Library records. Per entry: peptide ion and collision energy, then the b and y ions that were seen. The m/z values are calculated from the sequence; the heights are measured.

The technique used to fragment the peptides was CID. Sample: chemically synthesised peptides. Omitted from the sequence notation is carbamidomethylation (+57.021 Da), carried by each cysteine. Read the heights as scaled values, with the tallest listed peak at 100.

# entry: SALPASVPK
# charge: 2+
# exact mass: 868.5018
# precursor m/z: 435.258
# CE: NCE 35
n,m/e,abundance,Ion
1,159.076,8,b2
2,244.166,5,y2
3,272.160,31,b3
4,299.682,13,y6^2+
5,356.224,45,y7^2+
6,501.303,1,y5
7,598.356,100,y6
8,626.351,4,b7
9,711.440,16,y7
END

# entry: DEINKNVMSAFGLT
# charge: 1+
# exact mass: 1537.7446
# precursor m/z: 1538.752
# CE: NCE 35
n,m/e,abundance,Ion
1,472.204,1,b4
2,600.299,5,b5
3,714.342,10,b6
4,726.349,2,y7
5,813.410,23,b7
6,825.417,1,y8
7,939.460,2,y9
8,944.451,20,b8
9,1031.483,12,b9
10,1067.555,16,y10
11,1102.520,23,b10
12,1181.598,11,y11
13,1249.588,38,b11
14,1294.682,11,y12
15,1306.610,13,b12
16,1419.694,100,b13
17,1423.725,25,y13
END

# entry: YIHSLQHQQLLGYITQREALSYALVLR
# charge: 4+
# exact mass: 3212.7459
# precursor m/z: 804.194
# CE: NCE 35
n,m/e,abundance,Ion
1,277.155,2,b2
2,288.203,2,y2
3,387.271,6,y3
4,414.214,11,b3
5,430.922,2,y11^3+
6,440.227,2,b7^2+
7,500.355,11,y4
8,501.246,6,b4
9,504.257,7,b8^2+
10,568.286,31,b9^2+
11,571.393,13,y5
12,614.330,4,b5
13,624.828,43,b10^2+
14,645.880,4,y11^2+
15,681.370,30,b11^2+
16,694.041,4,b17^3+
17,709.881,17,b12^2+
18,734.456,9,y6
19,737.055,11,b18^3+
20,742.388,6,b6
21,760.433,31,y13^2+
22,779.109,7,y20^3+
23,791.412,15,b13^2+
24,816.975,7,y14^2+
25,821.488,20,y7
26,824.796,13,y21^3+
27,827.440,2,b21^3+
28,847.954,4,b14^2+
29,867.482,6,y22^3+
30,879.447,9,b7
31,881.794,4,b22^3+
32,898.478,22,b15^2+
33,905.176,20,y23^3+
34,927.018,100,y16^2+
35,934.572,56,y8
36,943.168,6,b24^3+
37,979.873,93,y25^3+
38,983.560,67,y17^2+
39,1005.609,4,y9
40,1007.506,7,b8
41,1013.885,2,b26^3+
42,1017.568,4,y26^3+
43,1040.102,31,y18^2+
44,1104.131,19,y19^2+
45,1105.079,13,b18^2+
46,1140.598,2,b19^2+
47,1197.140,4,b20^2+
48,1240.656,4,b21^2+
49,1357.261,2,y23^2+
END

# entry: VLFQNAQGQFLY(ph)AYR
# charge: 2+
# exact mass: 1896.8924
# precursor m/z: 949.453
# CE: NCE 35
n,m/e,abundance,Ion
1,338.182,7,y2
2,360.228,1,b3
3,409.219,22,y3
4,488.287,4,b4
5,602.330,6,b5
6,652.249,45,y4
7,673.367,10,b6
8,705.814,4,y11^2+
9,765.333,24,y5
10,769.843,12,y12^2+
11,801.425,15,b7
12,843.377,47,y13^2+
13,858.447,6,b8
14,899.919,6,y14^2+
15,912.402,53,y6
16,986.505,10,b9
17,1040.460,3,y7
18,1097.482,100,y8
19,1133.574,10,b10
20,1225.540,4,y9
21,1246.658,14,b11
22,1296.577,31,y10
23,1410.620,33,y11
24,1489.688,16,b12
25,1560.725,6,b13
26,1685.747,1,y13
27,1723.788,6,b14
END

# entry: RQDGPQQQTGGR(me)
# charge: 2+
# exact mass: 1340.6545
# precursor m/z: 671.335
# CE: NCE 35
n,m/e,abundance,Ion
1,285.167,4,b2
2,400.194,63,b3
3,404.225,1,y4
4,443.230,2,y8^2+
5,457.215,3,b4
6,469.726,3,b8^2+
7,548.760,1,b10^2+
8,593.284,14,y11^2+
9,660.342,2,y6
10,682.327,5,b6
11,810.385,4,b7
12,885.454,4,y8
13,938.444,7,b8
14,942.475,100,y9
15,1039.492,3,b9
16,1057.502,3,y10
17,1153.534,2,b11
18,1185.561,3,y11
END

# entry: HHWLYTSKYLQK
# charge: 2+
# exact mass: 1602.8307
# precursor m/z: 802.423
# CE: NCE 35
n,m/e,abundance,Ion
1,275.171,34,y2
2,388.255,4,y3
3,419.703,2,b6^2+
4,461.204,7,b3
5,551.319,11,y4
6,572.324,2,y9^2+
7,574.288,10,b4
8,608.799,1,b9^2+
9,665.364,10,y10^2+
10,679.414,4,y5
11,729.370,26,b11^2+
12,733.893,94,y11^2+
13,737.352,14,b5
14,766.446,9,y6
15,838.399,4,b6
16,867.493,14,y7
17,925.432,3,b7
18,1030.557,23,y8
19,1053.526,9,b8
20,1143.641,34,y9
21,1216.590,4,b9
22,1329.720,100,y10
23,1457.732,2,b11
24,1466.779,2,y11
END

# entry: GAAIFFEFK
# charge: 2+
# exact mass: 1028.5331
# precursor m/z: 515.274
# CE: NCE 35
n,m/e,abundance,Ion
1,200.103,16,b3
2,285.650,3,y4^2+
3,294.181,7,y2
4,313.187,31,b4
5,415.726,4,y6^2+
6,423.224,9,y3
7,451.245,21,y7^2+
8,460.255,22,b5
9,486.763,35,y8^2+
10,570.292,26,y4
11,607.324,7,b6
12,717.361,100,y5
13,736.366,7,b7
14,830.445,23,y6
15,883.435,7,b8
16,901.482,16,y7
END

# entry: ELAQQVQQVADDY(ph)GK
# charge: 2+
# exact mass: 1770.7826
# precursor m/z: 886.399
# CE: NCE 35
n,m/e,abundance,Ion
1,314.171,4,b3
2,424.165,9,y7^2+
3,442.230,4,b4
4,447.164,16,y3
5,552.224,24,y9^2+
6,562.191,21,y4
7,570.288,7,b5
8,601.758,3,y10^2+
9,665.787,6,y11^2+
10,669.357,18,b6
11,677.218,57,y5
12,729.817,38,y12^2+
13,748.255,100,y6
14,765.335,41,y13^2+
15,797.415,21,b7
16,821.877,1,y14^2+
17,847.323,44,y7
18,925.474,23,b8
19,975.382,12,y8
20,1024.542,28,b9
21,1095.579,15,b10
22,1103.441,13,y9
23,1202.509,52,y10
24,1210.606,10,b11
25,1325.633,7,b12
26,1330.568,11,y11
27,1529.663,1,y13
28,1568.663,5,b13
29,1625.684,2,b14
END

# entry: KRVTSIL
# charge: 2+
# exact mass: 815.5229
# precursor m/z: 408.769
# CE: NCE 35
n,m/e,abundance,Ion
1,132.102,15,y1
2,243.163,4,b4^2+
3,245.186,7,y2
4,285.203,7,b2
5,286.679,5,b5^2+
6,332.218,2,y3
7,343.221,100,b6^2+
8,344.721,3,y6^2+
9,384.272,7,b3
10,433.266,2,y4
11,485.319,24,b4
12,532.334,3,y5
13,572.352,9,b5
14,685.436,50,b6
15,688.435,5,y6
END

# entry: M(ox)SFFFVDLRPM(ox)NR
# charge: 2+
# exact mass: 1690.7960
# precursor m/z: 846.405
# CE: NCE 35
n,m/e,abundance,Ion
1,401.721,15,y6^2+
2,802.435,100,y6
3,890.375,46,b7
4,1159.560,8,b9
END

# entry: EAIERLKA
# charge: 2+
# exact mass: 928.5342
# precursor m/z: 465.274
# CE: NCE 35
n,m/e,abundance,Ion
1,201.087,43,b2
2,218.150,14,y2
3,365.235,71,y6^2+
4,400.753,100,y7^2+
5,420.751,86,b7^2+
6,443.214,29,b4
7,487.335,43,y4
8,616.378,71,y5
9,712.399,29,b6
10,729.462,43,y6
END